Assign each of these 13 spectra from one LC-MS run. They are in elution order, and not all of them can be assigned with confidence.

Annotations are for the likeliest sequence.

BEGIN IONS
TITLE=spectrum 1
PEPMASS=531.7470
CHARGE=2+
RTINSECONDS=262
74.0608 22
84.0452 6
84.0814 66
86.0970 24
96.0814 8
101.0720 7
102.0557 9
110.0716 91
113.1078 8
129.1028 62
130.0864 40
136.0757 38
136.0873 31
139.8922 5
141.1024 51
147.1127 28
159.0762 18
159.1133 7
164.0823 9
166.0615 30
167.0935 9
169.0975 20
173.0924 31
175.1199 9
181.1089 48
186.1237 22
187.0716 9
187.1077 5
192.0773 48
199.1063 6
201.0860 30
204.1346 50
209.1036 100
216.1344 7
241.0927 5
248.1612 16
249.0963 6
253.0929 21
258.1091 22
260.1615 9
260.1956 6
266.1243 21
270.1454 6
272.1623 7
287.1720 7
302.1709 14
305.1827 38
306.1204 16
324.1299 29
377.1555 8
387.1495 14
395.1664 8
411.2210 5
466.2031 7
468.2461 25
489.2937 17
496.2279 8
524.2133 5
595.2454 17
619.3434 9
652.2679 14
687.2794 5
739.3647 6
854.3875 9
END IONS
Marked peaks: [(74.0608, "T immonium"), (84.0452, "E-H2O immonium"), (102.0557, "E immonium"), (110.0716, "H immonium"), (136.0757, "Y immonium"), (181.1089, "a2"), (186.1237, "y1-H2O"), (187.1077, "y1-NH3"), (204.1346, "y1"), (209.1036, "b2"), (258.1091, "int(DAA)"), (287.1720, "y2-H2O"), (305.1827, "y2"), (306.1204, "b3-H2O"), (324.1299, "b3"), (377.1555, "b4-H2O"), (387.1495, "int(DAAE)"), (395.1664, "b4"), (466.2031, "b5"), (468.2461, "y3"), (496.2279, "y8(2+)"), (595.2454, "b6"), (739.3647, "y6"), (854.3875, "y7")]
Suggested sequence: AHDAAEYTK[Carbamidomethyl] (0.45); or AHDAAE[Carbamidomethyl]YTK (0.15)
The peaks do not settle the modification site.

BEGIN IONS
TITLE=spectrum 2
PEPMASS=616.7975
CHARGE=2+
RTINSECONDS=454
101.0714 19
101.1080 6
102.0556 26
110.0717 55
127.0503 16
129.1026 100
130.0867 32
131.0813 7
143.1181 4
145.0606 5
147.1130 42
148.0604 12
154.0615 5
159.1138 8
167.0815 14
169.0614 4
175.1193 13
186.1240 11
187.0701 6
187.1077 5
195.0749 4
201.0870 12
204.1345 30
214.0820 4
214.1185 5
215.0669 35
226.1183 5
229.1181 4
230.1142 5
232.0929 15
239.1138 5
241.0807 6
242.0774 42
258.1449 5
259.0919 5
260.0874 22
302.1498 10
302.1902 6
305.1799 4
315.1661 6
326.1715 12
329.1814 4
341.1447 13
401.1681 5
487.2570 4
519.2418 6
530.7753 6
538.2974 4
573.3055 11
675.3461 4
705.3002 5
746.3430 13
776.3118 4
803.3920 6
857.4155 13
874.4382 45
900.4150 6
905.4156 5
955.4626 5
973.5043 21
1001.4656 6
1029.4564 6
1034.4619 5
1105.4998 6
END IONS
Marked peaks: [(101.0714, "Q immonium"), (101.1080, "K immonium"), (102.0556, "E immonium"), (129.1026, "y1-H2O"), (130.0867, "y1-NH3"), (145.0606, "a1"), (147.1130, "y1"), (186.1240, "y2-H2O"), (187.1077, "y2-NH3"), (204.1345, "y2"), (232.0929, "a2"), (242.0774, "b2-H2O"), (258.1449, "int(SVA)"), (260.0874, "b2"), (315.1661, "y3-H2O"), (341.1447, "b3-H2O"), (487.2570, "y9(2+)"), (519.2418, "y5"), (530.7753, "y10(2+)"), (675.3461, "y6"), (803.3920, "y7"), (857.4155, "y8-NH3"), (874.4382, "y8"), (900.4150, "b8"), (973.5043, "y9"), (1001.4656, "a9"), (1029.4564, "b9")]
Suggested sequence: [Carbamidomethyl]-DSVAQRGEEGK (0.70); or D[Carbamidomethyl]SVAQRGEEGK (0.20)
The peaks do not settle the modification site.

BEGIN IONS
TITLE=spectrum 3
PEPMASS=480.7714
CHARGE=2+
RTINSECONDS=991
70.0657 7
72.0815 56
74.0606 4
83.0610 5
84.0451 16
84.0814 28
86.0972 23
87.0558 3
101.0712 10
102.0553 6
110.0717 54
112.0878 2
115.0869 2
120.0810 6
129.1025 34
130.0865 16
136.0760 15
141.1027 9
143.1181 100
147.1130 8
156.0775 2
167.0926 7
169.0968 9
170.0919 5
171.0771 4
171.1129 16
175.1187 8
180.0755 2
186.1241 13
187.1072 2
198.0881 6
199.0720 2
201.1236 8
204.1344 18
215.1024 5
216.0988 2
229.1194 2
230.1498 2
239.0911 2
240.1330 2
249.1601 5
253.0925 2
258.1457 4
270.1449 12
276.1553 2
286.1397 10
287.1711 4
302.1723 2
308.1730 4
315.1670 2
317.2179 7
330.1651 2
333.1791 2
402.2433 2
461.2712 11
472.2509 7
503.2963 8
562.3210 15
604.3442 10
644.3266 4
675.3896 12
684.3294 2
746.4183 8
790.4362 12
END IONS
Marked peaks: [(72.0815, "V immonium"), (74.0606, "T immonium"), (84.0451, "E-H2O immonium"), (84.0814, "K-NH3 immonium"), (86.0972, "L/I immonium"), (102.0553, "E immonium"), (129.1025, "y1-H2O"), (130.0865, "y1-NH3"), (143.1181, "a2"), (147.1130, "y1"), (171.1129, "b2"), (187.1072, "int(VD-CO)"), (201.1236, "int(DL-CO)"), (215.1024, "int(VD)"), (229.1194, "int(DL)"), (258.1457, "a3"), (276.1553, "y2"), (286.1397, "b3"), (287.1711, "int(TK[Carbamidomethyl])"), (315.1670, "int(K[Carbamidomethyl]E)"), (330.1651, "int(DLT)"), (461.2712, "y3"), (562.3210, "y4"), (790.4362, "y6")]
Suggested sequence: AVDLTK[Carbamidomethyl]EK (0.40); or AVDLTKE[Carbamidomethyl]K (0.30)
The peaks do not settle the modification site.

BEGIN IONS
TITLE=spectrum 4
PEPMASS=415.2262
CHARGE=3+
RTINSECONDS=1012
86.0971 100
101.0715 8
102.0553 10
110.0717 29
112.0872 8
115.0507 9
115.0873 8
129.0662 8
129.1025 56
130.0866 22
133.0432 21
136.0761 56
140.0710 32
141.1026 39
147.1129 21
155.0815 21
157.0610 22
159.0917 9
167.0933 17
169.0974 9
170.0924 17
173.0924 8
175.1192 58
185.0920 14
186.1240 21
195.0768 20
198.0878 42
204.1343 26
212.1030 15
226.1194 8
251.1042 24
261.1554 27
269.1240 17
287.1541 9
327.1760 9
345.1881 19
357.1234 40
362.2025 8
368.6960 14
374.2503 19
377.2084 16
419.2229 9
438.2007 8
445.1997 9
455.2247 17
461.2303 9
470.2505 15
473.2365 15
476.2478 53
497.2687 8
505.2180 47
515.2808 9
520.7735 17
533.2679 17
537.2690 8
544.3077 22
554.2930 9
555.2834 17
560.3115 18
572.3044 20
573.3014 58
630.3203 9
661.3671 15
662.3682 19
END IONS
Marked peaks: [(102.0553, "E immonium"), (129.1025, "y1-H2O"), (130.0866, "y1-NH3"), (147.1129, "y1"), (173.0924, "y4-NH3(2+)"), (186.1240, "b1"), (204.1343, "y2"), (212.1030, "int(PGG)"), (226.1194, "b2-NH3"), (261.1554, "y3"), (287.1541, "y7(2+)"), (362.2025, "y4"), (419.2229, "y5"), (455.2247, "b4-H2O"), (473.2365, "b4"), (476.2478, "y6"), (520.7735, "b11(2+)"), (544.3077, "a5"), (554.2930, "b5-H2O"), (555.2834, "b5-NH3"), (572.3044, "b5"), (573.3014, "y7")]
Suggested sequence: [Carbamidomethyl]-KGETVVPGGTGGK (0.60); or K[Carbamidomethyl]GETVVPGGTGGK (0.10)
The peaks do not settle the modification site.

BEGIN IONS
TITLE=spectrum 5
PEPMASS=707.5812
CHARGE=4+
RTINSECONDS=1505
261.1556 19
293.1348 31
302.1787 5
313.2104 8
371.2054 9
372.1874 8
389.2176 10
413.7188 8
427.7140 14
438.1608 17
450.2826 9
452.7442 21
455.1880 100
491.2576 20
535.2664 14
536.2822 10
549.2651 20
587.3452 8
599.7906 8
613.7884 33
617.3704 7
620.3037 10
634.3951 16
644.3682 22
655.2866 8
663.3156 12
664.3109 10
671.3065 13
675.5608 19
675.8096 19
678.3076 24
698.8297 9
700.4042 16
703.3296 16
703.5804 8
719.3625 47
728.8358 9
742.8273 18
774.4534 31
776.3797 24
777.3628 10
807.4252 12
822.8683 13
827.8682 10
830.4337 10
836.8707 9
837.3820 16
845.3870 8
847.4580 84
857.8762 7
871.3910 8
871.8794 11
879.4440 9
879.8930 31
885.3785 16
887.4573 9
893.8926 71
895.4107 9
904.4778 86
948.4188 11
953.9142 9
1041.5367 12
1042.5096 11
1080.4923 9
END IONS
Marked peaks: [(313.2104, "b2"), (427.7140, "b9(2+)"), (450.2826, "y3"), (452.7442, "y6(2+)"), (549.2651, "b11(2+)"), (613.7884, "b12(2+)"), (620.3037, "y9-NH3(2+)"), (644.3682, "y4"), (678.3076, "b13(2+)"), (703.3296, "prec-NH3(4+)"), (703.5804, "prec-NH3(4+) 13C"), (742.8273, "b14(2+)"), (807.4252, "y5"), (827.8682, "b16-H2O(2+)"), (836.8707, "b16(2+)"), (885.3785, "b17-NH3(2+)"), (887.4573, "y6-NH3"), (893.8926, "b17(2+)"), (904.4778, "y6"), (953.9142, "b18-NH3(2+)"), (1041.5367, "y7"), (1080.4923, "y17(2+)")]
Suggested sequence: RRPGGGSGEGWEEESTNHPYH[Carbamidomethyl]FRK (0.70)

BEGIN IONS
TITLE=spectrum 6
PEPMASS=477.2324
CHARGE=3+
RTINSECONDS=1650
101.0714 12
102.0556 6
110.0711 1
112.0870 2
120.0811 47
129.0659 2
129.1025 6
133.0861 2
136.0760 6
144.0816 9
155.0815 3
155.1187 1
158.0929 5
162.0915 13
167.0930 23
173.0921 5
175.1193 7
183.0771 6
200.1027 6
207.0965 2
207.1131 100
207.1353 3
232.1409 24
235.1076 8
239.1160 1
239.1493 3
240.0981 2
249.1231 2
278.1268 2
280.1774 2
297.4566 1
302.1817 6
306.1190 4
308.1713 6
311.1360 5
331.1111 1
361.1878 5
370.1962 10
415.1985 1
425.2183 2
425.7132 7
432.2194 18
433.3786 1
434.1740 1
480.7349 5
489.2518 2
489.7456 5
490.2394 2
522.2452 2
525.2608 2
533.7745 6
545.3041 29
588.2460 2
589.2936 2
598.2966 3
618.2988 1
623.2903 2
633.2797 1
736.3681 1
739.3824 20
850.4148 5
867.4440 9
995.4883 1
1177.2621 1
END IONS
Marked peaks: [(101.0714, "Q immonium"), (102.0556, "E immonium"), (110.0711, "H immonium"), (112.0870, "R-NH3 immonium"), (120.0811, "F immonium"), (158.0929, "y1-NH3"), (175.1193, "y1"), (200.1027, "int(AQ)"), (207.1131, "a2"), (232.1409, "y2"), (235.1076, "b2"), (280.1774, "int(H[Carbamidomethyl]L-CO)"), (308.1713, "int(H[Carbamidomethyl]L)"), (361.1878, "y3"), (370.1962, "y6(2+)"), (415.1985, "y4-NH3"), (425.2183, "y7-H2O(2+)"), (425.7132, "y7-NH3(2+)"), (432.2194, "y4"), (489.2518, "y8-H2O(2+)"), (489.7456, "y8-NH3(2+)"), (522.2452, "int(AQQH[Carbamidomethyl])"), (525.2608, "y9-NH3(2+)"), (533.7745, "y9(2+)"), (545.3041, "y5"), (589.2936, "y10-H2O(2+)"), (598.2966, "y10(2+)"), (739.3824, "y6"), (850.4148, "y7-NH3"), (867.4440, "y7")]
Suggested sequence: SFEAQQH[Carbamidomethyl]LAEGR (0.90)
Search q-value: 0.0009

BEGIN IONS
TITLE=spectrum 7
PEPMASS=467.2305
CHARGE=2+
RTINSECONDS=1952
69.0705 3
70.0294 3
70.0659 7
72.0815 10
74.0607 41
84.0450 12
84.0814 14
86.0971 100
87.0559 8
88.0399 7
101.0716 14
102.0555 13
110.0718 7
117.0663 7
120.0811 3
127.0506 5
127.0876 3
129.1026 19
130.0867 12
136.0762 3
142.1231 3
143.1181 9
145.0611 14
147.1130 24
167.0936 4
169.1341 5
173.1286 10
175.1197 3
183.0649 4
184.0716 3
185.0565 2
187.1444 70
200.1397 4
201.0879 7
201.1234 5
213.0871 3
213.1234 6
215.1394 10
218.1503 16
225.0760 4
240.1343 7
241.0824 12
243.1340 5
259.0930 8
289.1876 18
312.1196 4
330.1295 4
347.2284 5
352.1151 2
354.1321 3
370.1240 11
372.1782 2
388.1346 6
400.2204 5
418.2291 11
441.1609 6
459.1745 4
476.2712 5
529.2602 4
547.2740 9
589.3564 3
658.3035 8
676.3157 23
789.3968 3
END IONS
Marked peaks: [(84.0450, "E-H2O immonium"), (84.0814, "K-NH3 immonium"), (86.0971, "L/I immonium"), (87.0559, "a1"), (88.0399, "D immonium"), (102.0555, "E immonium"), (129.1026, "y1-H2O"), (130.0867, "y1-NH3"), (147.1130, "y1"), (347.2284, "y3"), (441.1609, "b4-NH3"), (476.2712, "y4"), (589.3564, "y5")]
Suggested sequence: NDDLESIK (0.75)

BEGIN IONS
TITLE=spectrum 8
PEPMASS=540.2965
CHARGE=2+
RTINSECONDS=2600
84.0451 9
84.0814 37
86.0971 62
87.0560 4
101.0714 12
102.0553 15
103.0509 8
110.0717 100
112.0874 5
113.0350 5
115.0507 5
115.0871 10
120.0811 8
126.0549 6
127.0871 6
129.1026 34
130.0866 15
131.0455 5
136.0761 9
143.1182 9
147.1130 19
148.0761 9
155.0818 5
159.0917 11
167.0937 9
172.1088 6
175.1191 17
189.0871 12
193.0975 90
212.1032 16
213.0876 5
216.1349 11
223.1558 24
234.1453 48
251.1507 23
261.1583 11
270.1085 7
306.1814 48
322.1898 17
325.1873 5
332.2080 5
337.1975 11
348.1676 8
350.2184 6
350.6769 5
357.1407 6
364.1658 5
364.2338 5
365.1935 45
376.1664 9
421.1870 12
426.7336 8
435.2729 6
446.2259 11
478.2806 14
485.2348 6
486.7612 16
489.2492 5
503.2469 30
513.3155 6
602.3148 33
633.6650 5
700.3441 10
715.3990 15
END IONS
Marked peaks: [(84.0814, "K-NH3 immonium"), (86.0971, "L/I immonium"), (87.0560, "a1"), (110.0717, "H immonium"), (115.0507, "b1"), (127.0871, "int(GP-CO)"), (129.1026, "y1-H2O"), (130.0866, "y1-NH3"), (147.1130, "y1"), (155.0818, "int(GP)"), (213.0876, "int(PD)"), (216.1349, "y2-H2O"), (223.1558, "int(LH-CO)"), (234.1453, "y2"), (251.1507, "int(LH)"), (270.1085, "int(GPD)"), (337.1975, "a3"), (350.2184, "int(HIV)"), (357.1407, "int(GPDS)"), (364.2338, "int(LHI)"), (365.1935, "b3"), (426.7336, "y8(2+)"), (446.2259, "y4"), (478.2806, "b4"), (485.2348, "y5-H2O"), (503.2469, "y5"), (602.3148, "y6"), (715.3990, "y7")]
Suggested sequence: [Carbamyl]-ALHIVGPDSK (0.85)
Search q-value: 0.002

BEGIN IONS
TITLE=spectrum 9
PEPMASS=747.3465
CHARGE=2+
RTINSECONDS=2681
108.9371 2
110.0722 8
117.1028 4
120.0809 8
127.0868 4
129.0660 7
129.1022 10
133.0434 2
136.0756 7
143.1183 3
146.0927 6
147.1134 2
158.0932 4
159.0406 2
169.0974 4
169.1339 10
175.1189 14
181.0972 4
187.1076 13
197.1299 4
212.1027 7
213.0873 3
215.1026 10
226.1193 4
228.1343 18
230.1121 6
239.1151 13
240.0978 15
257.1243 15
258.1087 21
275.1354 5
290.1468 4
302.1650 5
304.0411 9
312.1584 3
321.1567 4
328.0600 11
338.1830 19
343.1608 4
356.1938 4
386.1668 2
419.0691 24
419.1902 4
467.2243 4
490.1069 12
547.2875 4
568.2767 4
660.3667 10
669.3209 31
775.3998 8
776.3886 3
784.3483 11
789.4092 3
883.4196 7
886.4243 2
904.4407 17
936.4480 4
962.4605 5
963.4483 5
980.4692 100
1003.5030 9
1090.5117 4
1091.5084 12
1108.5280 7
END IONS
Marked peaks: [(136.0756, "Y immonium"), (158.0932, "y1-NH3"), (159.0406, "b1"), (169.1339, "int(PV-CO)"), (175.1189, "y1"), (187.1076, "int(VD-CO)"), (197.1299, "int(PV)"), (215.1026, "int(VD)"), (226.1193, "int(QP)"), (228.1343, "int(VQ)"), (230.1121, "a2"), (240.0978, "b2-H2O"), (257.1243, "int(QQ)"), (258.1087, "b2"), (312.1584, "int(PVD)"), (321.1567, "y2-NH3"), (338.1830, "y2"), (356.1938, "int(VQQ)"), (386.1668, "b3"), (467.2243, "y3"), (568.2767, "y4"), (669.3209, "y5"), (784.3483, "y6"), (883.4196, "y7"), (962.4605, "y8-H2O"), (963.4483, "y8-NH3"), (980.4692, "y8"), (1090.5117, "y9-H2O"), (1091.5084, "y9-NH3"), (1108.5280, "y9")]
Suggested sequence: [Carbamyl]-DVQQPVDTTEYR (0.85)
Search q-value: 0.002

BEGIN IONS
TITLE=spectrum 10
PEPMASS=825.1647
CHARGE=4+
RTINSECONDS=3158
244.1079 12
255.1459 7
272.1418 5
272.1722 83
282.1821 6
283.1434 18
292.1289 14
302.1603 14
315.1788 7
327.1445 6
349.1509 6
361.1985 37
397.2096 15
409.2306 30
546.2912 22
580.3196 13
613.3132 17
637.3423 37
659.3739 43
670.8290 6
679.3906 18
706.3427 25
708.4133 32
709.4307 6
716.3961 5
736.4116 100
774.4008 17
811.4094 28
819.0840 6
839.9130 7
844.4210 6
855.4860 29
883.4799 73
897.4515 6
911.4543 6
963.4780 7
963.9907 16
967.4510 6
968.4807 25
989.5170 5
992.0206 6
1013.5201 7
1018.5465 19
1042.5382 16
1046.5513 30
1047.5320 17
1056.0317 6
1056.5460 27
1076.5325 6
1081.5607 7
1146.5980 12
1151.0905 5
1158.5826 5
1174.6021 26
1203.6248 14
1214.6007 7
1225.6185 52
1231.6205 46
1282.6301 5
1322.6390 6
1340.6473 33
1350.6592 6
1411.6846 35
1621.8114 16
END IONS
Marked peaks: [(255.1459, "a4"), (283.1434, "b4"), (409.2306, "y7(2+)"), (716.3961, "y6"), (963.4780, "y17(2+)"), (1042.5382, "y9-H2O"), (1158.5826, "y10-NH3"), (1231.6205, "b25-H2O(2+)"), (1282.6301, "b26-NH3(2+)")]
Suggested sequence: GGPAAVMQSAATTN[Deamidated]IRGGFVHPDDKTELVAER isolated at M+1 (0.25); or GGPAAVMQ[Deamidated]SAATTNIRGGFVHPDDKTELVAER isolated at M+1 (0.10)

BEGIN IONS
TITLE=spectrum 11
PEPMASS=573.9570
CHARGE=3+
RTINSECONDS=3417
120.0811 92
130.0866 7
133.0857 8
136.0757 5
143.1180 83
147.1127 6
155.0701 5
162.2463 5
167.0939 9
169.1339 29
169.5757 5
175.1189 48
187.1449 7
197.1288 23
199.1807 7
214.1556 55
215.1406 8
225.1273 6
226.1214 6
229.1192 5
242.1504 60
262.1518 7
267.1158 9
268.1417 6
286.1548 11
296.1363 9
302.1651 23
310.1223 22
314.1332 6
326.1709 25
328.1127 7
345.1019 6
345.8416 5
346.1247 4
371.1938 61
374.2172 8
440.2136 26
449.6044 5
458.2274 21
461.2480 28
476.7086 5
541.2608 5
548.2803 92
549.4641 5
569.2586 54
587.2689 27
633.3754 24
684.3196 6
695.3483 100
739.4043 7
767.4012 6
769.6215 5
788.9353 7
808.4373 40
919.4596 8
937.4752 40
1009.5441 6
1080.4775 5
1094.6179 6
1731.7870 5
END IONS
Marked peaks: [(120.0811, "F immonium"), (143.1180, "a1"), (169.1339, "int(PV-CO)"), (175.1189, "y1"), (197.1288, "int(PV)"), (214.1556, "a2"), (229.1192, "int(VE)"), (242.1504, "b2"), (286.1548, "y2-NH3"), (314.1332, "int(SEP)"), (326.1709, "int(EPV)"), (328.1127, "int(ESE-H2O)"), (346.1247, "int(ESE)"), (371.1938, "b3"), (374.2172, "y3"), (440.2136, "b4-H2O"), (458.2274, "b4"), (461.2480, "y4"), (548.2803, "y5"), (569.2586, "b5-H2O"), (587.2689, "b5"), (684.3196, "b6"), (695.3483, "y6"), (808.4373, "y7"), (919.4596, "y8-H2O"), (937.4752, "y8")]
Suggested sequence: [Carbamidomethyl]-IAESEPVELFSSAQR (0.75)

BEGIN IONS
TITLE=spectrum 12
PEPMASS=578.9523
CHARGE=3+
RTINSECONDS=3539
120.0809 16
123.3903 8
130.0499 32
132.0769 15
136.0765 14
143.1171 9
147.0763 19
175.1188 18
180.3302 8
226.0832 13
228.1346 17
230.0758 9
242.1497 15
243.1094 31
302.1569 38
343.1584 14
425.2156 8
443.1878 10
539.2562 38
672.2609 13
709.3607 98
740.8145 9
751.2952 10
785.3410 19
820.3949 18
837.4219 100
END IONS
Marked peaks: [(136.0765, "Y immonium"), (175.1188, "y1"), (226.0832, "b2-NH3"), (228.1346, "int(NL)"), (230.0758, "int(DN)"), (242.1497, "int(LQ)"), (243.1094, "b2"), (343.1584, "int(DNL)"), (425.2156, "y3"), (443.1878, "b4"), (539.2562, "y4"), (672.2609, "b6"), (709.3607, "y6"), (785.3410, "b7"), (820.3949, "y7-NH3"), (837.4219, "y7")]
Suggested sequence: NQAEDNLLQGLNSYR (0.99)
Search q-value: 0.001

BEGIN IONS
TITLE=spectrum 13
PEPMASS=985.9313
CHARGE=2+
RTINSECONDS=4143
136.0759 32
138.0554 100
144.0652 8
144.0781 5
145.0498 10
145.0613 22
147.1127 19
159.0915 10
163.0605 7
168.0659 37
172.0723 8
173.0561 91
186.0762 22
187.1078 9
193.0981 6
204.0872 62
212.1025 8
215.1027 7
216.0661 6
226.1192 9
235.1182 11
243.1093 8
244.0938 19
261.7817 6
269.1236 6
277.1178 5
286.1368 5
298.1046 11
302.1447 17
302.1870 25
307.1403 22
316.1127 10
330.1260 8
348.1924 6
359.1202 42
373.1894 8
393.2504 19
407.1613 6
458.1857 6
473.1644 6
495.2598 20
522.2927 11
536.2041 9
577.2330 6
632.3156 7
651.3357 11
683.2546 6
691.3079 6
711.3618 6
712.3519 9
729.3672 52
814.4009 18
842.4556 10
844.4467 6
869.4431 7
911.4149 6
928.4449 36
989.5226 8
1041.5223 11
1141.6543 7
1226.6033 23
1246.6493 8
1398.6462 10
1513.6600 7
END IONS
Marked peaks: [(136.0759, "Y immonium"), (145.0613, "a1"), (147.1127, "y1"), (173.0561, "b1"), (244.0938, "b2"), (359.1202, "b3"), (393.2504, "y3"), (458.1857, "b4"), (522.2927, "y4"), (651.3357, "y5"), (691.3079, "y12-NH3(2+)"), (814.4009, "y6"), (911.4149, "y7-NH3"), (928.4449, "y7"), (1041.5223, "y8"), (1226.6033, "y10"), (1398.6462, "y12"), (1513.6600, "y13")]
Suggested sequence: [Carbamyl]-EADVDGDGQINYEEFVK (0.90)
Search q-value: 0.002

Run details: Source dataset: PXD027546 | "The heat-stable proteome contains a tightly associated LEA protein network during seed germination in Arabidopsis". The sample analysed here came from Arabidopsis thaliana. Heat-stable protein fraction (95 °C, 10 min); filter-aided urea digestion with trypsin/Lys-C; C18 desalting; nanoLC on a PepMap C18 25 cm column with a 120 min gradient; Q Exactive HF, data-dependent top-10 positive-mode acquisition. Experimental condition: strain: Col-0; genotype: wild type; extract: heat-stable protein fraction. The proteins were cleaved with trypsin. Tandem mass spectra were obtained on Q Exactive HF by means of HCD fragmentation.